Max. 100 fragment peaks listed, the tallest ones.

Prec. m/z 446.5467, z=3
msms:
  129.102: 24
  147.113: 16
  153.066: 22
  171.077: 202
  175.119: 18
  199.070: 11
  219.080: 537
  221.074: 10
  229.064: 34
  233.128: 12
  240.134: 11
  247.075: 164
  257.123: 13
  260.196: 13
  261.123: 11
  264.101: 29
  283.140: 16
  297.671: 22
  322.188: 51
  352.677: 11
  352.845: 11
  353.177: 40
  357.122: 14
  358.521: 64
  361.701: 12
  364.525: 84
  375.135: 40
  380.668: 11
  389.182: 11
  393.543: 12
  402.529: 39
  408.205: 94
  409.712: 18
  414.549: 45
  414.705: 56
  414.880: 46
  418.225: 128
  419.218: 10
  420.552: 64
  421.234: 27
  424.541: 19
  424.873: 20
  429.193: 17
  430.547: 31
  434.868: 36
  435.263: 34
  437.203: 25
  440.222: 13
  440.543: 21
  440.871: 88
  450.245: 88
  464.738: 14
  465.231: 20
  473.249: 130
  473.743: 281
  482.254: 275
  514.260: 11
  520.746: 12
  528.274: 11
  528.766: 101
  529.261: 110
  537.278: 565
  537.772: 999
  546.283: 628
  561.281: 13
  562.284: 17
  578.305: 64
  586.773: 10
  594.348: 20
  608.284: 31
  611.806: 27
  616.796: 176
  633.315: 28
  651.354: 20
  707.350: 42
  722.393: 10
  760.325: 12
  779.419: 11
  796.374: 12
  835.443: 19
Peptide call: DMQQKEQQFR
Match confidence: 99%
PTMs: none; Monoisotopic mass: 1336.6194 Da; Error: -0.8 ppm; Explained intensity: 73%; Precursor neutral mass: 1336.618 Da; Residues whose order the peaks leave open: none
Peaks accounted for: {"y1": 175.119, "a2": 219.080, "b2-H2O": 229.064, "b2": 247.075, "int QQ": 257.123, "y2": 322.188, "b3-H2O": 357.122, "y8^3": 364.525, "b3": 375.135, "b6^2": 380.668, "y9^3": 408.205, "y6-NH3^2": 409.712, "y6^2": 418.225, "parent-H2O^3": 440.543, "parent-NH3^3": 440.871, "y3": 450.245, "y7-H2O^2": 473.249, "y7-NH3^2": 473.743, "y7^2": 482.254, "int QQKE": 514.260, "y8-H2O^2": 537.278, "y8-NH3^2": 537.772, "y8^2": 546.283, "y4-NH3": 561.281, "y4": 578.305, "y9^2": 611.806, "y5": 707.350, "b6": 760.325, "y6": 835.443}

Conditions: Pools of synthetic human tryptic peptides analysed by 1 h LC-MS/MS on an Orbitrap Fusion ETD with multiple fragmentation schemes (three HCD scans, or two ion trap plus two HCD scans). Sample conditions: run type: standard. Which fragmentation method? HCD. Material: synthetic peptides.